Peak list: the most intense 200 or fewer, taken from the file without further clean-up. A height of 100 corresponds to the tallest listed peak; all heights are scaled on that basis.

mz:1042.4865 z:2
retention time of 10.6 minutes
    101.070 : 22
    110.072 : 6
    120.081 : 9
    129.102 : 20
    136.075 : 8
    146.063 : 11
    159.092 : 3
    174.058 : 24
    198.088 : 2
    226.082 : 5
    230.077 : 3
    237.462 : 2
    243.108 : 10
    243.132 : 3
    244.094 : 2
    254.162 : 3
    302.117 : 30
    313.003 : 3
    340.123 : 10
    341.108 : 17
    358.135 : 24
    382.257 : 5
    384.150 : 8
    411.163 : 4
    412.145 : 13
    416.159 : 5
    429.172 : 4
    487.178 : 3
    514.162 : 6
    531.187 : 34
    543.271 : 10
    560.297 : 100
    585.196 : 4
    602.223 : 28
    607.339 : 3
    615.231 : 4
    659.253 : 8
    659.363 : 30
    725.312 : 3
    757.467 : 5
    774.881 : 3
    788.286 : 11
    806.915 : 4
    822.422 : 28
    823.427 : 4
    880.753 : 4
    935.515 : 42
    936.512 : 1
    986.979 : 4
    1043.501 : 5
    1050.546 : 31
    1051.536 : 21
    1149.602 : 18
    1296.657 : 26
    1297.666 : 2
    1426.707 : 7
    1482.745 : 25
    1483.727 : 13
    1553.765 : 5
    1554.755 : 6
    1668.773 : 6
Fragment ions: 101.070 -> Q immonium; 120.081 -> F immonium; 136.075 -> Y immonium; 146.063 -> a1; 174.058 -> b1; 230.077 -> internal ND; 243.108 -> internal QN; 244.094 -> internal DAG; 254.162 -> internal PR; 302.117 -> b2; 358.135 -> internal QND; 382.257 -> internal PRK; 416.159 -> b3; 429.172 -> internal QNDA; 514.162 -> b4-NH3; 531.187 -> b4; 543.271 -> y4-NH3; 560.297 -> y4; 585.196 -> b5-NH3; 602.223 -> b5; 659.253 -> b6; 659.363 -> y5; 788.286 -> b7; 822.422 -> y6; 823.427 -> y6 isotope; 935.515 -> y7; 936.512 -> y7 isotope; 1050.546 -> y8; 1149.602 -> y9; 1296.657 -> y10; 1297.666 -> y10 isotope; 1482.745 -> y12; 1553.765 -> y13; 1554.755 -> y13 isotope; 1668.773 -> y14
Sequences that fit:
1. [+42.0106]-MQNDAGEFVDLYVPRKC[+57.0215] [high, 99%]
PTMs: acetylation on the N-terminus and carbamidomethylation on C17; Elemental formula: C90H138N24O29S2; Share of listed intensity explained: 77%; Backbone bonds with an ion: 13 of 16; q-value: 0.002; Neutral mass: 2082.958 Da

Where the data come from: The sample originates from Mus musculus. No enzymatic digestion preceded the measurement of these peptides. The experiment used Q Exactive as its mass spectrometer.